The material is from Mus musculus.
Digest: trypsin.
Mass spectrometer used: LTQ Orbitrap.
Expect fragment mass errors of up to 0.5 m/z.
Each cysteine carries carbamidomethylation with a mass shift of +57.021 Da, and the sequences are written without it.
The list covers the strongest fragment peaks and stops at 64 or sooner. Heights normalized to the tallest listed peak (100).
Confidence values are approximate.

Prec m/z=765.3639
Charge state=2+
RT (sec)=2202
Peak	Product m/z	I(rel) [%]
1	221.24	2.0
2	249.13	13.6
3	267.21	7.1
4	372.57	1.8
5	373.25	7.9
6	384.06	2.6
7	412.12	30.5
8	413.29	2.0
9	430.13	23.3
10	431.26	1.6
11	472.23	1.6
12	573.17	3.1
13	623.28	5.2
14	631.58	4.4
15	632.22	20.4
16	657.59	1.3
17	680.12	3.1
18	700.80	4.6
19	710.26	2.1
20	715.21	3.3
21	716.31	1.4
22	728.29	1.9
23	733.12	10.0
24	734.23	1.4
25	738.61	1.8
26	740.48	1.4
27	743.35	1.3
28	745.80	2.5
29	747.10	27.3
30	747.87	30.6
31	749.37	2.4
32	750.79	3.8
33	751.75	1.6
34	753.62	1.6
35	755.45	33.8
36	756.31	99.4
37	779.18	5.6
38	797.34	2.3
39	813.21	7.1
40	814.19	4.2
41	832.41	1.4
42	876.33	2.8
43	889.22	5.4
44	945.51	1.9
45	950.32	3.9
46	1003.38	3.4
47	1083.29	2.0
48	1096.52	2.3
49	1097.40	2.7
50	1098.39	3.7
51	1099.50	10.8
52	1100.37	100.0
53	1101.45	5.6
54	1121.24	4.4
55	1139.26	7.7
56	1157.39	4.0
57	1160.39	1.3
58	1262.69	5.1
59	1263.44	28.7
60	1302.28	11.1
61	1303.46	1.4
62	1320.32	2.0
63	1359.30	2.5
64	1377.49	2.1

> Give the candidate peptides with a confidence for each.
#1 EHYPNGVCTVYGK(+6.02), probability 99%

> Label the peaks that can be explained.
[(1100.37, "y10"), (756.31, "parent-H2O^2+"), (412.12, "b3-H2O"), (1263.44, "y11"), (430.13, "b3"), (632.22, "y11^2+"), (249.13, "b2-H2O"), (1302.28, "b11-H2O"), (733.12, "y6"), (373.25, "y3"), (1139.26, "b10-H2O"), (779.18, "b7-H2O"), (1101.45, "y10 iso1"), (889.22, "y8"), (700.80, "y12^2+"), (1157.39, "b10"), (1003.38, "y9"), (715.21, "y6-H2O"), (573.17, "y5"), (680.12, "b6-H2O"), (1359.30, "b12-H2O"), (797.34, "b7"), (1377.49, "b12"), (1320.32, "b11"), (413.29, "b3-H2O iso1"), (431.26, "b3 iso1"), (734.23, "y6 iso1")]

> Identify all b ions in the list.
b3, b7, b10, b11 and b12.

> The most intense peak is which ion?
That's y10 at m/z 1100.37, in other words the last 10 residues (PNGVCTVYGK), charge 1+.

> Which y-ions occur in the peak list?
y3, y5, y6, y8, y9, y10, y11 and y12.

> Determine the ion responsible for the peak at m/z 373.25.
m/z 373.25 corresponds to y3, i.e. the last 3 residues (YGK), charge 1+.